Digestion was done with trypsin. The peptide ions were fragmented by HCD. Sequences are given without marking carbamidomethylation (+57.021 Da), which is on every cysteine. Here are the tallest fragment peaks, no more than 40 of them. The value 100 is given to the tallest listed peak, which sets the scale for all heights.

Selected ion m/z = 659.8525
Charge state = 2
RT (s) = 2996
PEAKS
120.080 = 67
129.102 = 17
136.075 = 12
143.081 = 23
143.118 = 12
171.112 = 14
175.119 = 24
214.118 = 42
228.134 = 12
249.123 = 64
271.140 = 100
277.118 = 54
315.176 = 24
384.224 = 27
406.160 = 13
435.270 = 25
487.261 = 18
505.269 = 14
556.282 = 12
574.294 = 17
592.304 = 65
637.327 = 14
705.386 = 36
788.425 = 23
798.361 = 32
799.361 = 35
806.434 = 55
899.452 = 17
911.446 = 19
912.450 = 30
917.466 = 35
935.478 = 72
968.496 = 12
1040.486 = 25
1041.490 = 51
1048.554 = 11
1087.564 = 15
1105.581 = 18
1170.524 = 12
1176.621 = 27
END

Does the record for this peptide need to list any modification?
Yes, as follows: carbamylation on the N-terminus.

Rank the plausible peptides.
(+43.01)-VAGLETISTATGR
Probability correct: 99%

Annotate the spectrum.
143.081 [b1], 143.118 [internal-GL-CO], 171.112 [internal-GL], 175.119 [y1], 214.118 [b2], 271.140 [b3], 315.176 [y3-H2O], 384.224 [b4], 487.261 [y5-H2O], 505.269 [y5], 574.294 [y6-H2O], 592.304 [y6], 705.386 [y7], 788.425 [y8-H2O], 806.434 [y8], 917.466 [y9-H2O], 935.478 [y9], 968.496 [b10-H2O], 1048.554 [y10], 1087.564 [b11], 1105.581 [y11], 1176.621 [y12]

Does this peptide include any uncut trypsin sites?
Count: 0.

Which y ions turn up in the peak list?
y1, y5, y6, y7, y8, y9, y10, y11 and y12.